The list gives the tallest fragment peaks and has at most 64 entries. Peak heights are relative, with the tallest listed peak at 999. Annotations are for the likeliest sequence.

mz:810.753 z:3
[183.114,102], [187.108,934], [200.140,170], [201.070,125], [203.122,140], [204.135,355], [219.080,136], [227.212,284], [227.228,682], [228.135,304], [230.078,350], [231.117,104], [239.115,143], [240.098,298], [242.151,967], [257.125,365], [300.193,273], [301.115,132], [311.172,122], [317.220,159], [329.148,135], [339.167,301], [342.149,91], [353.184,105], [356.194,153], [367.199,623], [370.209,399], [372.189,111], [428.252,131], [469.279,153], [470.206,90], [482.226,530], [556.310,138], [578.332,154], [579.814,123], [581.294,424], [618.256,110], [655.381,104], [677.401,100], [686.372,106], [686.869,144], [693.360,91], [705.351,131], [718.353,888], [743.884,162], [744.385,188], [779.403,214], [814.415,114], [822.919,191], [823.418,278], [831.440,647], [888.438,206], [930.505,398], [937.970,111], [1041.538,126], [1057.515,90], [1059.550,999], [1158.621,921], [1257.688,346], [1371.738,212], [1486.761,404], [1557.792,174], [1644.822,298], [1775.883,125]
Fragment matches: 187.108 b2; 200.140 internal-QV-CO; 201.070 internal-MS-H2O; 203.122 internal-VM-CO; 204.135 y2; 219.080 internal-MS; 228.135 internal-QV; 230.078 internal-N(+0.98)N; 231.117 internal-VM; 242.151 internal-LQ; 257.125 internal-QQ; 300.193 b3; 301.115 internal-AN(+0.98)N; 329.148 internal-N(+0.98)NV; 356.194 internal-QQV; 367.199 y3; 370.209 internal-LQQ; 428.252 b4; 469.279 internal-VLQQ; 482.226 y4; 556.310 b5; 579.814 y10^2; 581.294 y5; 655.381 b6; 686.372 y12^2; 686.869 y12^2+i; 718.353 y6; 743.884 y13^2; 744.385 y13^2+i; 779.403 y14^2; 814.415 y7-NH3; 822.919 y15^2; 823.418 y15^2+i; 831.440 y7; 888.438 y16^2; 930.505 y8; 937.970 y17^2; 1041.538 y9-H2O; 1057.515 y19-NH3^2; 1059.550 y9; 1158.621 y10; 1257.688 y11; 1371.738 y12; 1486.761 y13; 1557.792 y14; 1644.822 y15; 1775.883 y16
Putative IDs:
* SVLQQVMSAN(+0.98)NVVEVLHVDYGK (highly likely, 85%)
* SVLQQVMSANN(+0.98)VVEVLHVDYGK (less likely, 10%)
PTMs: deamidation on N10; Bond coverage: 19 of 21; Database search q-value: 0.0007; Neutral mass: 2429.237 Da

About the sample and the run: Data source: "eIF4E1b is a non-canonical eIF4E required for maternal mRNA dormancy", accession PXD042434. Species: Danio rerio. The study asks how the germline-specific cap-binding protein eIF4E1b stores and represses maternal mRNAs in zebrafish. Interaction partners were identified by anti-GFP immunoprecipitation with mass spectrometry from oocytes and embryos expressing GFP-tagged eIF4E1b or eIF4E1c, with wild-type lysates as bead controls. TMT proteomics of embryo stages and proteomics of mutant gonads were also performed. Digest: trypsin. Fragmentation: HCD.